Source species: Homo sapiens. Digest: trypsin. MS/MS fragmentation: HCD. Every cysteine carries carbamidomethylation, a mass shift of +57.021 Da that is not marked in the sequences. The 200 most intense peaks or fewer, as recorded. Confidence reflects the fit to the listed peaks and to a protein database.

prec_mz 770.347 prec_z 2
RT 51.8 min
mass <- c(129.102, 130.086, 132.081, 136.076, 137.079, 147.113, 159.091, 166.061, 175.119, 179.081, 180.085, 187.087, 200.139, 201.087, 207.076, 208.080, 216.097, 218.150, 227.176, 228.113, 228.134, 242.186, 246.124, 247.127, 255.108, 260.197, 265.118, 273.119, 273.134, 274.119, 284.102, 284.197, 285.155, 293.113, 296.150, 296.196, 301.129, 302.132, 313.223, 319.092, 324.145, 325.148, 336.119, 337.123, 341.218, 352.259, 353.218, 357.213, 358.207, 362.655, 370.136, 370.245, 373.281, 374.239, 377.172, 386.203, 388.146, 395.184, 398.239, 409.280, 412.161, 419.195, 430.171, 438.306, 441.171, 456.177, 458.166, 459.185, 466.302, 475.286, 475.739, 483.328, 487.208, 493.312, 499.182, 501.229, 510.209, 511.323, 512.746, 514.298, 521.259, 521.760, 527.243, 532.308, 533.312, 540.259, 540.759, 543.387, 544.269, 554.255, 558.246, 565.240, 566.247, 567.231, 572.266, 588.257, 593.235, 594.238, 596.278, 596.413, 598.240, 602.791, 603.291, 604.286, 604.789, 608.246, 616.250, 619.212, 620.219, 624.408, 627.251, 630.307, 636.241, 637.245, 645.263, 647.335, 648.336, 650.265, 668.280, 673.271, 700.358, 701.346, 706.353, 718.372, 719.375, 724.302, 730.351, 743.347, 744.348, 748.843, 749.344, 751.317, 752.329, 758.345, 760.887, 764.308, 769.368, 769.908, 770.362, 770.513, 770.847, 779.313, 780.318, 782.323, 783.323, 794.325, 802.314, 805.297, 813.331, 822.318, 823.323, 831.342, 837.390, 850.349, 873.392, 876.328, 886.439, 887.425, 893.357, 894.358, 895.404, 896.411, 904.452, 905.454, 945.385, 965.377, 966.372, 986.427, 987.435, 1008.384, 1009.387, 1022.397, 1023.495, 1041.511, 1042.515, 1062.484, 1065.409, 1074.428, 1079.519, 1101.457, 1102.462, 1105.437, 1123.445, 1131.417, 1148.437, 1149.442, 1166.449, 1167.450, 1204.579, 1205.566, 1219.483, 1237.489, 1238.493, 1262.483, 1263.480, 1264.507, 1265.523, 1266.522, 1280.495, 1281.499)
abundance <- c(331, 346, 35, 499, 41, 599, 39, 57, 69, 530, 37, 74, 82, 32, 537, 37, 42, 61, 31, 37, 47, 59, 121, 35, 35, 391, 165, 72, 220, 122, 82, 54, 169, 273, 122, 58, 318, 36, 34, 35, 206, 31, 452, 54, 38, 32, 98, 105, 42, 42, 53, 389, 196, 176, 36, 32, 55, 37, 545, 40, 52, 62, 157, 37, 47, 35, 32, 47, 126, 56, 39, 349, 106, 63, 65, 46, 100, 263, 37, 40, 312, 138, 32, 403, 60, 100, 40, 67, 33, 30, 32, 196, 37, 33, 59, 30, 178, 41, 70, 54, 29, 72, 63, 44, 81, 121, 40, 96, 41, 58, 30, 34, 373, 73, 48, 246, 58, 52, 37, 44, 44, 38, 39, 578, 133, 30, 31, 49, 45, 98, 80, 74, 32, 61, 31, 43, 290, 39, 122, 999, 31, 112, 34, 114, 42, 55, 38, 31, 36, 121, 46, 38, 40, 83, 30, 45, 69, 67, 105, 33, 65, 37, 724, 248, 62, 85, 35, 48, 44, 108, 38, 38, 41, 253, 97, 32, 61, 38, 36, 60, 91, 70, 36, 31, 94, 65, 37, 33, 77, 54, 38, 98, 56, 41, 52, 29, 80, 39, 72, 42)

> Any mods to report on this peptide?
Yes, it has carbamylation on the N-terminus.

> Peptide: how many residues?
It contains 12 residues.

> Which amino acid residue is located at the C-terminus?
Lysine, written K.

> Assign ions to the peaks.
129.102 y1-18, 130.086 y1-17, 136.076 immonium Y, 137.079 immonium Y M+1, 147.113 y1, 159.091 immonium W, 179.081 a1, 180.085 a1 M+1, 200.139 internal NI-28, 207.076 b1, 208.080 b1 M+1, 216.097 internal TN, 228.134 internal NI, 242.186 y2-18, 255.108 internal GTN-18, 260.197 y2, 265.118 internal EY-28, 273.119 internal GTN, 273.134 internal YH-28, 293.113 internal EY, 296.150 internal HW-28, 301.129 internal YH, 302.132 internal YH M+1, 324.145 internal HW, 325.148 internal HW M+1, 336.119 b2, 337.123 b2 M+1, 357.213 y3-17, 374.239 y3, 386.203 internal GTNI, 388.146 internal DGTN, 395.184 internal HWA, 412.161 internal EYH-18, 430.171 internal EYH, 475.286 y4, 487.208 internal YHW, 499.182 b3, 510.209 internal HWAD, 512.746 y9-17^2, 514.298 y5-18, 521.259 y9^2, 521.760 y9^2 M+1, 532.308 y5, 533.312 y5 M+1, 558.246 internal YHWA, 602.791 y10^2, 603.291 y10^2 M+1, 608.246 a4, 616.250 internal EYHW, 630.307 y6-17, 636.241 b4, 637.245 b4 M+1, 647.335 y6, 648.336 y6 M+1, 700.358 y7-18, 701.346 y7-17, 718.372 y7, 719.375 y7 M+1, 794.325 a5, 822.318 b5, 823.323 b5 M+1, 886.439 y8-18, 887.425 y8-17, 893.357 b6, 894.358 b6 M+1, 904.452 y8, 905.454 y8 M+1, 1008.384 b7, 1009.387 b7 M+1, 1023.495 y9-18, 1041.511 y9, 1042.515 y9 M+1, 1065.409 b8, 1148.437 b9-18, 1149.442 b9-18 M+1, 1166.449 b9, 1167.450 b9 M+1, 1204.579 y10, 1262.483 b10-18, 1263.480 b10-17, 1280.495 b10, 1281.499 b10 M+1

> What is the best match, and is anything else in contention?
[Carbamyl]-YEYHWADGTNIK
Confidence: 0.99

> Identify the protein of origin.
MOB kinase activator 1A (MOB1A, Q9H8S9), residues 93 to 104 (shared; other genes: 1).